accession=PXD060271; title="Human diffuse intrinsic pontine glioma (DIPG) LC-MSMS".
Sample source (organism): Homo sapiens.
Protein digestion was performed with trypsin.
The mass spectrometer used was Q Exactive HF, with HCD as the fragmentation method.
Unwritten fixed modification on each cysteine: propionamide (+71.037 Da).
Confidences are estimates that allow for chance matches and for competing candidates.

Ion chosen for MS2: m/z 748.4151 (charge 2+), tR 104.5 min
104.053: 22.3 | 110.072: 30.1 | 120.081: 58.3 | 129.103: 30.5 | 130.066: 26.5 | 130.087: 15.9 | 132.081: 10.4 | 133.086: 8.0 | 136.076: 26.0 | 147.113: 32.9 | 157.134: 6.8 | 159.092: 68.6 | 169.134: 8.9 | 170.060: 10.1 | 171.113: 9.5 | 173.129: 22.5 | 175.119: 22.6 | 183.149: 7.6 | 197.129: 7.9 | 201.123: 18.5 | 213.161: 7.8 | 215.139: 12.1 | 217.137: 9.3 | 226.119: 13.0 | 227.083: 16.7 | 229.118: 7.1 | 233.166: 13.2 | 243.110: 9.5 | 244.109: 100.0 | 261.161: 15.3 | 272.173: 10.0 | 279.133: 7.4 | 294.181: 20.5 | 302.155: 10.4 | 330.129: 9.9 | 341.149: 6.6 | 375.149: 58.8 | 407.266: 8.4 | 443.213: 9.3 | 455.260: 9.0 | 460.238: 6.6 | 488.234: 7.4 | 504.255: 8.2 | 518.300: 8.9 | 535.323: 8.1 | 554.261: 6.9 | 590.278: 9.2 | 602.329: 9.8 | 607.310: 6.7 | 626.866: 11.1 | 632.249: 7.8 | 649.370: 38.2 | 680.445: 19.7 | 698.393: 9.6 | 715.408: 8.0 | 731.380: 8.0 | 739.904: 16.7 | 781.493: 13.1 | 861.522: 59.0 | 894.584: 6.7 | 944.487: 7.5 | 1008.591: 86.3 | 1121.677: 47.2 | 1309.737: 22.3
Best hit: WGMLFLVNQLFK [0.99]
Mods: none; Chemical formula: C74H110N16O15S; Theoretical neutral mass: 1494.8057 Da; Intensity explained: 64%; Bond coverage: 10 of 11; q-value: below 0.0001; Organism: Homo sapiens; Measured neutral mass: 1494.816 Da; Stretches of unproven order: L6-V7
Identified fragments: 104.053 = M immonium, 120.081 = F immonium, 129.103 = y1-H2O, 130.087 = y1-NH3, 147.113 = y1, 159.092 = W immonium, 213.161 = int LV, 233.166 = int LF-CO, 243.110 = int NQ, 244.109 = b2, 261.161 = int LF, 294.181 = y2, 302.155 = int GML, 375.149 = b3, 407.266 = y3, 455.260 = int LVNQ, 460.238 = a4, 488.234 = b4, 518.300 = y4-NH3, 535.323 = y4, 626.866 = y10++, 649.370 = y5, 739.904 = prec-NH3++, 861.522 = y7, 1008.591 = y8, 1121.677 = y9, 1309.737 = y11